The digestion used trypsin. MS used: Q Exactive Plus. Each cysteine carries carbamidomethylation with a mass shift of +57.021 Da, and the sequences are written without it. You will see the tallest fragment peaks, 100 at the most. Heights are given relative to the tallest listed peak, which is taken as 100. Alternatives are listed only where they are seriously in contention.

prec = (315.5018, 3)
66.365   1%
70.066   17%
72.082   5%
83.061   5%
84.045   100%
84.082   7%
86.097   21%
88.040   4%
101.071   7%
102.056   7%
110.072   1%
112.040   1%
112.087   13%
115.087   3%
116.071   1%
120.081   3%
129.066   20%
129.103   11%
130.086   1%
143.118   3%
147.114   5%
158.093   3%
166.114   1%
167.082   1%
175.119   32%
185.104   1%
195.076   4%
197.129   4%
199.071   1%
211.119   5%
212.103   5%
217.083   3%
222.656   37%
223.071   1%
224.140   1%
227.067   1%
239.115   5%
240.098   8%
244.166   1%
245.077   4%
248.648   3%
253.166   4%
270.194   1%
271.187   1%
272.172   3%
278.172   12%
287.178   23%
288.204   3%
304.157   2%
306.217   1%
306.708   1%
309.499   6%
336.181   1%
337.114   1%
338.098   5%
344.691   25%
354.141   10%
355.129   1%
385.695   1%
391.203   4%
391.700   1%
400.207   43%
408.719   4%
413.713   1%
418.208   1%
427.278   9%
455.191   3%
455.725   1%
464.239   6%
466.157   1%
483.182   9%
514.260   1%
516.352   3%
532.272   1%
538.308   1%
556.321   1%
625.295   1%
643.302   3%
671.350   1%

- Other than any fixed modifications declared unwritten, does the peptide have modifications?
  Modifications to report: none.

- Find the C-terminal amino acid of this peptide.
  R = arginine.

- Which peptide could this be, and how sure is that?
  QQDEIRR
Probability: 0.99
Other possibilities: -

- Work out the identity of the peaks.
  84.045 is E-H2O immonium; 400.207 is y6-NH3(2+); 222.656 is y3(2+); 175.119 is y1; 344.691 is y5(2+); 287.178 is y4(2+); 86.097 is L/I immonium; 112.087 is R-NH3 immonium; 278.172 is y4-H2O(2+); 354.141 is b3-H2O; 427.278 is y3-NH3; 483.182 is b4-H2O; 240.098 is b2-NH3; 101.071 is a1; 102.056 is E immonium; 309.499 is precursor-H2O(3+); 239.115 is b2-H2O; 408.719 is y6(2+); 88.040 is D immonium; 245.077 is internal-DE; 217.083 is internal-DE-CO; 158.093 is y1-NH3; 227.067 is internal-DE-H2O; 514.260 is internal-DEIR; 556.321 is y4-NH3; 355.129 is b3-NH3; 385.695 is b6(2+); 270.194 is internal-IR; 671.350 is y5-NH3; 166.114 is y2(2+); 336.181 is y5-NH3(2+)

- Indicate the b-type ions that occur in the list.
  b6.

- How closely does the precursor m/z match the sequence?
  The mass error is 0.0 ppm, as the calculated m/z is 315.5018.

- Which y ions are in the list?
  y1, y2, y3, y4, y5 and y6.